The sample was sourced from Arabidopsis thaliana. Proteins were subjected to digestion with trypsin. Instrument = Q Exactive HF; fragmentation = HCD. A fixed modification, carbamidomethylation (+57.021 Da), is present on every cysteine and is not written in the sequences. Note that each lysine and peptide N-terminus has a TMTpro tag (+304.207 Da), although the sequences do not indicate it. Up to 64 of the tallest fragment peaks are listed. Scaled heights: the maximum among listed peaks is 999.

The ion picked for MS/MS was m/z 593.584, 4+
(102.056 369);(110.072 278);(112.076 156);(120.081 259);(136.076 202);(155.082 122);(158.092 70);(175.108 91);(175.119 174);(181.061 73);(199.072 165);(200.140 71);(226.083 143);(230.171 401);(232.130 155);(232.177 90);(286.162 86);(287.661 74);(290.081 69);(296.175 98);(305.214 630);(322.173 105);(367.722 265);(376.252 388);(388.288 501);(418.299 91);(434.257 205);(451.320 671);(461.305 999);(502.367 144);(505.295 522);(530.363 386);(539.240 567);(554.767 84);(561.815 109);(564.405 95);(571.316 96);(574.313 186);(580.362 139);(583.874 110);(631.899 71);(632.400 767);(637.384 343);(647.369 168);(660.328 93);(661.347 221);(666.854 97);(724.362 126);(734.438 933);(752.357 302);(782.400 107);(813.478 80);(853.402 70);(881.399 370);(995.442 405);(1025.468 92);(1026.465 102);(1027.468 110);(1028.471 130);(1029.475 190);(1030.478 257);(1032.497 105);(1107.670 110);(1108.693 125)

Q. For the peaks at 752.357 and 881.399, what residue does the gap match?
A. The interval measures 129.042 and matches glutamate (E), residue mass 129.043.

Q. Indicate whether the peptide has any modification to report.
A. None.

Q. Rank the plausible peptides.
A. AESCENLPKPGEK (confident)

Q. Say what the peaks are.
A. 734.438 = y4, 632.400 = y6²⁺, 451.320 = y1, 305.214 = whole tag, 505.295 = b2, 995.442 = b6, 376.252 = b1, 881.399 = b5, 102.056 = Imm-E, 637.384 = y3, 752.357 = b4, 367.722 = y4²⁺, 574.313 = b3-H2O, 580.362 = y2, 724.362 = a4, 583.874 = y5²⁺, 813.478 = internal PKPGE, 853.402 = a5